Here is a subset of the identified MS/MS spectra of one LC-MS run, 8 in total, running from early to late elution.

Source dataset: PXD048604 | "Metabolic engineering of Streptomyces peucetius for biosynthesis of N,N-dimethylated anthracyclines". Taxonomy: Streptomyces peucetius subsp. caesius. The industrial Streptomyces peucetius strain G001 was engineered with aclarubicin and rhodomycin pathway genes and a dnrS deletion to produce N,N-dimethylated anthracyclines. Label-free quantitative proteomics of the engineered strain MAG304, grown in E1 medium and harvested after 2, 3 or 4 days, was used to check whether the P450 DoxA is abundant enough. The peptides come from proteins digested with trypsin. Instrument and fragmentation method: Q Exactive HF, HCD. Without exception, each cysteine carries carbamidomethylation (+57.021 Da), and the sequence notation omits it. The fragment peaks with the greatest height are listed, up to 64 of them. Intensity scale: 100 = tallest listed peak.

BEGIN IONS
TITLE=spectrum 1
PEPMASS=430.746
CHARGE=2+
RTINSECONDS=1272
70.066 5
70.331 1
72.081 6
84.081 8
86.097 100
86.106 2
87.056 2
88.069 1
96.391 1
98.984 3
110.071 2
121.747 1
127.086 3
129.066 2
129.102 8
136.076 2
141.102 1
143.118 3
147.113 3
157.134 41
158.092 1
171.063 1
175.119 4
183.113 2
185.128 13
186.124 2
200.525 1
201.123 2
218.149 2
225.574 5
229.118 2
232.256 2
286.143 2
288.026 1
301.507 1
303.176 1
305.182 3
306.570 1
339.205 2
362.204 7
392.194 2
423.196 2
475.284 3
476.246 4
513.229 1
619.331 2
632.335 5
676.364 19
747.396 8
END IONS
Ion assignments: y1 = 147.113 | y2 = 218.149 | y3 = 305.182 | y4 = 362.204 | y5 = 475.284 | y7 = 619.331 | y8 = 676.364 | y9 = 747.396 | b2 = 185.128 | y1-H2O = 129.102 | y2-NH3 = 201.123 | a2 = 157.134 | internal AG = 129.066 | K-NH3 immonium = 84.081 | L/I immonium = 86.097
Matches:
#1 LAGGSLGSAK (firm)
Taxon: Streptomyces peucetius | Residues the ladder does not order: G4-S5

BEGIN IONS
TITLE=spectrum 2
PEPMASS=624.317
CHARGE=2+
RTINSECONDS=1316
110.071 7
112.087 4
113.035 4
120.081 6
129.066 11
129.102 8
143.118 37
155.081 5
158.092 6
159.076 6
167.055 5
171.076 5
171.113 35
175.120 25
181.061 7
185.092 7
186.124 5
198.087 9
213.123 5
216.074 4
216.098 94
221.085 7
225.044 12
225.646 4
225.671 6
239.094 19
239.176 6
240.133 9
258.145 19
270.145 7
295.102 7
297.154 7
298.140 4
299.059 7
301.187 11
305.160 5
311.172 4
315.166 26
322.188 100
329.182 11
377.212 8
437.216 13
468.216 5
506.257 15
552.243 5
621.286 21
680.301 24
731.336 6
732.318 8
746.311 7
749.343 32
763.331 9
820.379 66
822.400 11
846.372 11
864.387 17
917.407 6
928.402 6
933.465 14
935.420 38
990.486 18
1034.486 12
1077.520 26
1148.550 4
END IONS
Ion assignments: y1 = 175.120 | y3 = 377.212 | y4 = 506.257 | y5 = 621.286 | y6 = 749.343 | y7 = 820.379 | y8 = 933.465 | y9 = 990.486 | y10 = 1077.520 | y11 = 1148.550 | b2 = 171.113 | b3 = 258.145 | b4 = 315.166 | y1-NH3 = 158.092 | y6-H2O = 731.336 | y6-NH3 = 732.318 | b3-H2O = 240.133 | b4-H2O = 297.154 | a2 = 143.118 | internal AS = 159.076 | internal ASG-H2O = 198.087 | internal ASG = 216.098 | internal ASGL = 329.182 | R-NH3 immonium = 112.087
Matches:
#1 VASGLAQDETTR (firm)
Residues the ladder does not order: none

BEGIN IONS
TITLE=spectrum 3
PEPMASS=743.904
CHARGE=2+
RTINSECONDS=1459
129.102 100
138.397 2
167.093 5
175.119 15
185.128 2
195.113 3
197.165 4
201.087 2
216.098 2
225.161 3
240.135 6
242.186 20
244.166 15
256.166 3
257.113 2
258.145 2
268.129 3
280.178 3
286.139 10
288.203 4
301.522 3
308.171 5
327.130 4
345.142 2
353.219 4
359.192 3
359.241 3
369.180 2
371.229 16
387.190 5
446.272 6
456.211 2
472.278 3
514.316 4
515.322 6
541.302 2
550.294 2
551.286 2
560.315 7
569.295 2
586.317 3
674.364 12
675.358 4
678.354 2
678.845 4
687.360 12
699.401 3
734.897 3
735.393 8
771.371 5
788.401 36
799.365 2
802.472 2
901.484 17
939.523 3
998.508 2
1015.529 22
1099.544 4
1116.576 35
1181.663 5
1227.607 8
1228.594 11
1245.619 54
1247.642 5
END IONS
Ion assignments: y1 = 175.119 | y2 = 288.203 | y3 = 359.241 | y4 = 446.272 | y5 = 560.315 | y6 = 674.364 | y7 = 788.401 | y8 = 901.484 | y9 = 1015.529 | y10 = 1116.576 | y11 = 1245.619 | y12++ = 687.360 | b2 = 242.186 | b3 = 371.229 | b4 = 472.278 | b5 = 586.317 | b6 = 699.401 | y7-NH3 = 771.371 | y9-NH3 = 998.508 | y10-NH3 = 1099.544 | y11-H2O = 1227.607 | y11-NH3 = 1228.594 | y12-H2O++ = 678.354 | y12-NH3++ = 678.845 | b2-NH3 = 225.161 | b3-H2O = 353.219 | b5-NH3 = 569.295 | prec-H2O++ = 734.897 | prec-NH3++ = 735.393 | internal AL = 185.128 | internal TN = 216.098 | internal KE-H2O = 240.135 | internal KE = 258.145 | internal ETN-H2O = 327.130 | internal ETN = 345.142 | internal KET = 359.192
Matches:
#1 LKETNLNNNSALR (firm)
Taxon: Streptomyces peucetius | Residues the ladder does not order: none

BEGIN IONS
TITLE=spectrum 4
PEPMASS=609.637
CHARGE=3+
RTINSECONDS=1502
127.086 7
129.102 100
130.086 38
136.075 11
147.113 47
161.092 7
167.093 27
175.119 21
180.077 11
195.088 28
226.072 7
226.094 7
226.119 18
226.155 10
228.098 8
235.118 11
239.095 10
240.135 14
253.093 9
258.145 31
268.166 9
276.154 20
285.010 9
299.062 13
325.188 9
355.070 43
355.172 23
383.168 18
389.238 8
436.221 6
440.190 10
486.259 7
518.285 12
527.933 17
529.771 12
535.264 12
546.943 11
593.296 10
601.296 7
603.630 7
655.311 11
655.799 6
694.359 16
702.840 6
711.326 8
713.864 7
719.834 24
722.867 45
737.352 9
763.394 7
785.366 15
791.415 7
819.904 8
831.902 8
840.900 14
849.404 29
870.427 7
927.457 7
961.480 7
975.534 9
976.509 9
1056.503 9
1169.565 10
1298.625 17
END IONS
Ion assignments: y1 = 147.113 | y2 = 276.154 | y3 = 389.238 | y4 = 518.285 | y12++ = 694.359 | y13++ = 722.867 | y14+++ = 527.933 | y15++ = 819.904 | y15+++ = 546.943 | y16++ = 870.427 | b4 = 383.168 | b5 = 440.190 | b13++ = 655.311 | b14++ = 719.834 | b16++ = 840.900 | y1-H2O = 129.102 | y1-NH3 = 130.086 | y2-H2O = 258.145 | y13-H2O++ = 713.864 | b3-H2O = 228.098 | b14-NH3++ = 711.326 | b16-H2O++ = 831.902 | a2 = 161.092 | a4 = 355.172 | prec-H2O+++ = 603.630 | internal GPL = 268.166
Matches:
#1 STGHGPLVSDRSDELEK (firm)
Taxon: Streptomyces peucetius | Residues the ladder does not order: P6-D13

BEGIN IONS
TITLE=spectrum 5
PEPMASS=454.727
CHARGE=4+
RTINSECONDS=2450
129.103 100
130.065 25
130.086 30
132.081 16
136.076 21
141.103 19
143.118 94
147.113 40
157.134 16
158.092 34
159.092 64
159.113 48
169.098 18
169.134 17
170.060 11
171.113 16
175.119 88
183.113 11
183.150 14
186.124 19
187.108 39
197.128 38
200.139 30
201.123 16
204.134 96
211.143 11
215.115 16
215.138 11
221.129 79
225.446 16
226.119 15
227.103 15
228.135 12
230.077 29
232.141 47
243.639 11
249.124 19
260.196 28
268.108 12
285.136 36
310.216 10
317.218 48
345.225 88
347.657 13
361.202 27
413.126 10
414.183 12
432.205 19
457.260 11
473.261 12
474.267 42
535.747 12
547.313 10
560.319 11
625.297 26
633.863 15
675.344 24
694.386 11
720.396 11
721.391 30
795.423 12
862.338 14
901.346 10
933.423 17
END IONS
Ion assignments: y1 = 175.119 | y2 = 232.141 | y3 = 345.225 | y4 = 474.267 | b2 = 249.124 | y1-NH3 = 158.092 | y2-NH3 = 215.115 | a2 = 221.129 | internal DHC = 413.126
Matches:
#1 TFQAIDHCVGNVELGR (good)
Taxon: Streptomyces peucetius | Residues the ladder does not order: T1-F2, Q3-V12

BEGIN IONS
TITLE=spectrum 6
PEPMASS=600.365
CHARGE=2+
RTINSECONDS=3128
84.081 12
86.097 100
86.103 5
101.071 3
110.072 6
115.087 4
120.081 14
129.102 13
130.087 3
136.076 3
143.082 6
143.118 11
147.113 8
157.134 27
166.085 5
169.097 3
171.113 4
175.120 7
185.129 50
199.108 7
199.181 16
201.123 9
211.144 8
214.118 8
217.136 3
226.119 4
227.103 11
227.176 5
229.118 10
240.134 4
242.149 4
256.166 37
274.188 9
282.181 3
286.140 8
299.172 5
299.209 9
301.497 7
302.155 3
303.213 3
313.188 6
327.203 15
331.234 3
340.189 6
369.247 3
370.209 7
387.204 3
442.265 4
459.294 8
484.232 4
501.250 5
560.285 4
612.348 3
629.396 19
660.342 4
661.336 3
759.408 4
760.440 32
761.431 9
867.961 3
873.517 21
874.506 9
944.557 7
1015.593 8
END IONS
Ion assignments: y1 = 147.113 | y3 = 331.234 | y4 = 459.294 | y6 = 629.396 | y7 = 760.440 | y8 = 873.517 | y9 = 944.557 | y10 = 1015.593 | b2 = 185.129 | b3 = 256.166 | b4 = 327.203 | y1-H2O = 129.102 | y1-NH3 = 130.087 | y4-NH3 = 442.265 | a2 = 157.134 | a4 = 299.209 | internal AA-CO = 115.087 | internal AA = 143.082 | internal GI-CO = 143.118 | internal GI = 171.113 | internal AAA = 214.118 | internal IQ = 242.149 | internal GIQ = 299.172 | internal LMG = 302.155 | internal IQA = 313.188 | internal GIQA = 370.209 | internal AALM = 387.204 | K-NH3 immonium = 84.081 | L/I immonium = 86.097 | Q immonium = 101.071
Matches:
#1 LAAALMGIQAIK (firm)
Taxon: Streptomyces peucetius | Residues the ladder does not order: L1-A2, G7-I8, A10-I11

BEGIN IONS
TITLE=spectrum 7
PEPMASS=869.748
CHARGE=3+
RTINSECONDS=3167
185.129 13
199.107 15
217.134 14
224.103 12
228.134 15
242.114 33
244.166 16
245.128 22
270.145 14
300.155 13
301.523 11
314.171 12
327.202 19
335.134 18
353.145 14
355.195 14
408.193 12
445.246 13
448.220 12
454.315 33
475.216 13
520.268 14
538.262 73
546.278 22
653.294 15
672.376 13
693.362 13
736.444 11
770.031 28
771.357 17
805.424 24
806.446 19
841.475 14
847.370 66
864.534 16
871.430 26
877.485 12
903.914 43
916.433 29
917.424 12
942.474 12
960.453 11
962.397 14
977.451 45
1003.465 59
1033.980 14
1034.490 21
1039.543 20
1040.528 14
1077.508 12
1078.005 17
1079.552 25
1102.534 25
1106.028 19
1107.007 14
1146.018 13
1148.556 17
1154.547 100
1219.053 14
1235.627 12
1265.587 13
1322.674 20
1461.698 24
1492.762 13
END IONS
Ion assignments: y4 = 538.262 | y5 = 653.294 | y7 = 847.370 | y8 = 962.397 | y16++ = 903.914 | y17++ = 977.451 | y18++ = 1033.980 | y19++ = 1077.508 | y20++ = 1106.028 | y21++ = 1154.547 | y21+++ = 770.031 | y22++ = 1219.053 | b3 = 300.155 | y21-NH3++ = 1146.018 | internal PGS-H2O = 224.103 | internal PGS = 242.114 | internal PGSL = 355.195 | y18++ 13C = 1034.490 | y19++ 13C = 1078.005
Matches:
#1 AVEPGSLFAAFRGENVDGHDYAER (good)
Taxon: Streptomyces peucetius | Residues the ladder does not order: A1-V2, A9-V16, G18-H19, Y21-R24

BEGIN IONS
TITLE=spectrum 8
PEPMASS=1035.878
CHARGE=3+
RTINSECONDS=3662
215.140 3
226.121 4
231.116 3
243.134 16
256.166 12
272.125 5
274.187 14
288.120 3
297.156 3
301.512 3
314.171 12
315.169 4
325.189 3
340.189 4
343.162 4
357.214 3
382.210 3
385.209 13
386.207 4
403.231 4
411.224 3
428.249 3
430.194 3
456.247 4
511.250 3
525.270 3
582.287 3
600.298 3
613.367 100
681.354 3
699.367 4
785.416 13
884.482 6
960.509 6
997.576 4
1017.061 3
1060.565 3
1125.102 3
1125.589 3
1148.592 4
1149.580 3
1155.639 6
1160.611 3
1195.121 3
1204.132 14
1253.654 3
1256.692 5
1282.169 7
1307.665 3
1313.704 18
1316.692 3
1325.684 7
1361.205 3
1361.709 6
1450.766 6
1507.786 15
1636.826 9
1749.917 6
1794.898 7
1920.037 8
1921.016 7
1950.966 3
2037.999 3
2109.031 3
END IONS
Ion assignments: y2 = 274.187 | y3 = 403.231 | y5 = 613.367 | y7 = 785.416 | y8 = 884.482 | y9 = 997.576 | y11 = 1155.639 | y12 = 1256.692 | y13 = 1313.704 | y14 = 1450.766 | y15 = 1507.786 | y16 = 1636.826 | y17 = 1749.917 | y19 = 1920.037 | y19++ = 960.509 | y20++ = 1017.061 | y21++ = 1060.565 | y22++ = 1125.102 | y23++ = 1160.611 | y24++ = 1204.132 | y25++ = 1253.654 | y26++ = 1282.169 | y27++ = 1325.684 | y28++ = 1361.205 | b3 = 256.166 | b4 = 385.209 | b5 = 456.247 | b7 = 600.298 | b8 = 699.367 | b21 = 1950.966 | b23 = 2109.031 | y3-NH3 = 386.207 | y24-H2O++ = 1195.121 | y27-H2O++ = 1316.692 | b6-H2O = 525.270 | b7-H2O = 582.287 | b8-H2O = 681.354 | a4 = 357.214 | a5 = 428.249 | internal TL = 215.140 | internal LE = 243.134 | internal VGD = 272.125 | internal EAS = 288.120 | internal ALE = 314.171 | internal ASGV = 315.169 | internal PIE = 340.189 | y28++ 13C = 1361.709
Matches:
#1 AALEASGVSAESIGLLEGHGTGTLVGDPIEVR (firm)
Residues the ladder does not order: A1-L3, G14-L15, G22-T23, G26-D27, P28-I29, V31-R32